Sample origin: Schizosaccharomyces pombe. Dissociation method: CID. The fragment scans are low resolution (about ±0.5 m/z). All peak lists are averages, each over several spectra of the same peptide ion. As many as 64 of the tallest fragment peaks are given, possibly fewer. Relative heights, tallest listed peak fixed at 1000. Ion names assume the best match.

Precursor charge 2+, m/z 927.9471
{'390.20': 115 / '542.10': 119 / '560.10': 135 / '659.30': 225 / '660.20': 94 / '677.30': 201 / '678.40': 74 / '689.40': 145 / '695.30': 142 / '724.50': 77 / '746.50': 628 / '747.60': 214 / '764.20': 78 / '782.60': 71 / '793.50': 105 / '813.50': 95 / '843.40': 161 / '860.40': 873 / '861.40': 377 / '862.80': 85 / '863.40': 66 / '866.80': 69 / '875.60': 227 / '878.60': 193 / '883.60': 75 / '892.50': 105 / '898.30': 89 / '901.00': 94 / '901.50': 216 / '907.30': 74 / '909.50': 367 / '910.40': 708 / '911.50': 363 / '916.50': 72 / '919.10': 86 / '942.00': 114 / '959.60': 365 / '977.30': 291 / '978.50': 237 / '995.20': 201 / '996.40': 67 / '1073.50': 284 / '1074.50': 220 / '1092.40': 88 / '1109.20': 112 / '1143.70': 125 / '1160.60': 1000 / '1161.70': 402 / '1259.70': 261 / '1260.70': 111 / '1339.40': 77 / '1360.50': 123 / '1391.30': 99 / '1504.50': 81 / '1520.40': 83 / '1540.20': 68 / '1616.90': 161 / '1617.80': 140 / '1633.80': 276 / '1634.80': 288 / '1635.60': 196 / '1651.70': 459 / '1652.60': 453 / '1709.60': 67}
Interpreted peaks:
  689.40 y(6)
  746.50 y(7) +G
  860.40 y(8) +N
  959.60 y(9) +V
  1073.50 y(10) +N
  1160.60 y(11) +S
  1259.70 y(12) +V
  724.50 y(14)^2 +ST
  863.40 y(16)^2 +YD
  695.30 b(6)
  1651.70 b(15)
  843.40 y(8)-NH3
  390.20 b(3)-H2O
  677.30 b(6)-H2O
  764.20 b(7)-H2O
  977.30 b(9)-H2O
  1092.40 b(10)-NH3
  1633.80 b(15)-H2O
  919.10 precursor-H2O^2
  678.40 b(6)-H2O iso1
  747.60 y(7) iso1
  861.40 y(8) iso1
  1074.50 y(10) iso1
  1161.70 y(11) iso1
  1260.70 y(12) iso1
  1634.80 b(15)-H2O iso1
  1652.60 b(15) iso1
Candidate: EYDSTVSNVNGPQFIGK
Chance of being right: 0.99
Chemical formula: C81H123N21O29
Calculated monoisotopic mass: 1853.8796 Da
Explained intensity: 58%
From protein: Probable catechol O-methyltransferase 2 (SPBPB21E7.04c, Q8NKC1)
Protein positions: 234-250
Protein's organism: Schizosaccharomyces pombe
Residues whose order the peaks leave open: Y2-D3, S4-T5, P12-I15, G16-K17